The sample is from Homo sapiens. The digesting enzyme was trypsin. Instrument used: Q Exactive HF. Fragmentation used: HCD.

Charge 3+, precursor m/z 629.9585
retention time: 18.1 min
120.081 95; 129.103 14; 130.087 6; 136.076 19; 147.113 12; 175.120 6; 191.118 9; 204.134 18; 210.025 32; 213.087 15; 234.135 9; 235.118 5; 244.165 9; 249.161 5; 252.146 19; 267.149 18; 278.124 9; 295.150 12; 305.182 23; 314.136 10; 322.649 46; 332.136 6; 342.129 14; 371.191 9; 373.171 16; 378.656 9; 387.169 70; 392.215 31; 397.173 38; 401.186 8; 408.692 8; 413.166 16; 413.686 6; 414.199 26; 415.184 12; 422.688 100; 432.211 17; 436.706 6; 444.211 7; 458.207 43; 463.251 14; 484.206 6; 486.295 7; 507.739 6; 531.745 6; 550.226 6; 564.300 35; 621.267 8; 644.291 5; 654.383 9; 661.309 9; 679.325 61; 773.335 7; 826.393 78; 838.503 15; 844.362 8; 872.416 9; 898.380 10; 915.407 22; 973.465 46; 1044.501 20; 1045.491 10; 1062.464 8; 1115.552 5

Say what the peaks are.
mz,ion
120.08,imm. F
129.10,y1-H2O+
130.09,y1-NH3+
147.11,y1+
204.13,y2+
213.09,int(PD)
235.12,int(HP)
278.12,b2-NH3+
295.15,b2+
305.18,y3+
314.14,b5-NH3++
322.65,b5++
342.13,int(PDE)
378.66,b6-NH3++
387.17,b6++
392.22,y4+
413.17,int(PDEA)
413.69,b7-H2O++
414.20,b3-H2O+
415.18,b3-NH3+
422.69,b7++
432.21,b3+
458.21,b8++
463.25,y5+
484.21,int(PDEAA)
531.75,b9++
564.30,y6+
644.29,b5+
661.31,y7-H2O+
679.33,y7+
773.34,b6+
826.39,y8+
844.36,b7+
898.38,b8-NH3+
915.41,b8+
973.47,y9+
1044.50,y10+

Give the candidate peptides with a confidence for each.
HR(+0.98)HPDEAAFFDTASTGK
ID confidence: 0.90
Could also be: none close

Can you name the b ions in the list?
b2, b3, b5, b6, b7, b8 and b9.

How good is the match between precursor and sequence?
That is an error of -0.6 ppm, since the calculated m/z is 629.9589.

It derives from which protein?
Fibrinogen alpha chain (FGA, P02671), residues 511 to 527.

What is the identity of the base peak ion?
m/z 422.688 = b7++; the first 7 residues (HRHPDEA), charge 2+.